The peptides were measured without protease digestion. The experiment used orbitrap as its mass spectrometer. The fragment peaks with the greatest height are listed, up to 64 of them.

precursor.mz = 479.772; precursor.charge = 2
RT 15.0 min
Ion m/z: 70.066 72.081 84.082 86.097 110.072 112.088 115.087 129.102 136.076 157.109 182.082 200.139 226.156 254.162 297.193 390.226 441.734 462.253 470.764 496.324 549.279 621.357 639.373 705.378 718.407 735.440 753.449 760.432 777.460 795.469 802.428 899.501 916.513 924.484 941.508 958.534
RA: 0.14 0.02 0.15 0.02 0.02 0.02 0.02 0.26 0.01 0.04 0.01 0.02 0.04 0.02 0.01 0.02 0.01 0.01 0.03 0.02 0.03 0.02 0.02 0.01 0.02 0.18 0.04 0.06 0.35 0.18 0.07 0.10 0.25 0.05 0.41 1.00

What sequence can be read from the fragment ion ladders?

A precursor at m/z 479.772 with charge 2+ means a neutral mass of 957.529 Da.

Stepping through the y ions from the C-terminus, beginning from water plus a proton (19.018):
y1 182.082: +163.064 = Y
y ion 549.279: +367.197 = a stretch of undetermined residues
y ion 705.378: +156.099 = R
y ion 802.428: +97.050 = P
Difference between MH+ and the last y ion: 156.11 = R

In the b series, reading runs from the N-terminus and begins at a proton (1.007):
b2 254.162: +253.155 = a mass that would fit P + R
b ion 621.357: +367.195 = a stretch of undetermined residues
b ion 777.460: +156.103 = R
Interval from the last b ion to the full peptide (MH+ less H2O): 163.07 = Y

The complement of y 549.279 lies 211.09 from b 621.357: a mass that would fit N + P

Reading, N- to C-terminus: RPR[211.09 Da]RY (unresolved stretches are given as masses).

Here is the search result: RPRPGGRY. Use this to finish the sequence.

Gap 211.09 -> PGG (211.096)
Whole peptide: calculated 957.526 Da, measured 957.529.

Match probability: 99%
Matched peaks:
182.082 y1 +Y
549.279 y5
705.378 y6 +R
802.428 y7 +P
254.162 b2 +RP
621.357 b6
777.460 b7 +R
760.432 b7-NH3
470.764 p-H2O++
958.534 p
70.066 imm(P)
112.088 imm(R-NH3)
136.076 imm(Y)